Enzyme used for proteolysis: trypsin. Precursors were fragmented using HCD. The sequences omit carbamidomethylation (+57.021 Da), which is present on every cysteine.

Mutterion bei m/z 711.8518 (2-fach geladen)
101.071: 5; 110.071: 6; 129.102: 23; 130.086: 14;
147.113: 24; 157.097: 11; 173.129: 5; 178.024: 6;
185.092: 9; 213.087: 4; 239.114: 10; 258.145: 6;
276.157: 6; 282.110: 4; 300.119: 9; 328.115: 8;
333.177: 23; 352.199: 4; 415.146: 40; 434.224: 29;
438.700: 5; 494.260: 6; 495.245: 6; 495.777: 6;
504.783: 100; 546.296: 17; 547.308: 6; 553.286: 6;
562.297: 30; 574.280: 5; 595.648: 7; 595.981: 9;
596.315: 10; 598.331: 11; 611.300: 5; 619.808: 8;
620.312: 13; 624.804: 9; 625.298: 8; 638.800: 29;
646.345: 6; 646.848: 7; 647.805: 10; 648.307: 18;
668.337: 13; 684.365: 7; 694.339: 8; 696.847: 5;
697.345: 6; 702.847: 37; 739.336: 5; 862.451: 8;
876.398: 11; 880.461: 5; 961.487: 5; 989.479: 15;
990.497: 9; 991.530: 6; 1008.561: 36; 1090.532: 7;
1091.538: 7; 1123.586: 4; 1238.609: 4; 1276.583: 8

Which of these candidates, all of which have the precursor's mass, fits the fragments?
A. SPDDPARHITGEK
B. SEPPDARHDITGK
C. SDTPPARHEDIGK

Choice A, SPDDPARHITGEK. The b and y ion matches total 25 for A, 4 for B and 4 for C.

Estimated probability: 0.99
Labelled peaks: 110.071 (immonium H); 129.102 (y1-H2O); 130.086 (y1-NH3); 147.113 (y1); 157.097 (a2); 185.092 (b2); 213.087 (internal PD); 258.145 (y2-H2O); 276.157 (y2); 282.110 (b3-H2O); 300.119 (b3); 328.115 (internal PDD); 333.177 (y3); 352.199 (internal HIT); 415.146 (b4); 434.224 (y4); 438.700 (b8 2+); 495.245 (b9 2+); 495.777 (y9-H2O 2+); 504.783 (y9 2+); 547.308 (y5); 553.286 (y10-H2O 2+); 562.297 (y10 2+); 574.280 (b11 2+); 611.300 (y11-NH3 2+); 619.808 (y11 2+); 620.312 (y11 2+ isotope); 638.800 (b12 2+); 668.337 (y12 2+); 684.365 (y6); 702.847 (parent-H2O 2+); 739.336 (b7); 876.398 (b8); 961.487 (a9); 989.479 (b9); 991.530 (y9-NH3); 1008.561 (y9); 1090.532 (b10); 1091.538 (b10 isotope); 1123.586 (y10); 1238.609 (y11); 1276.583 (b12)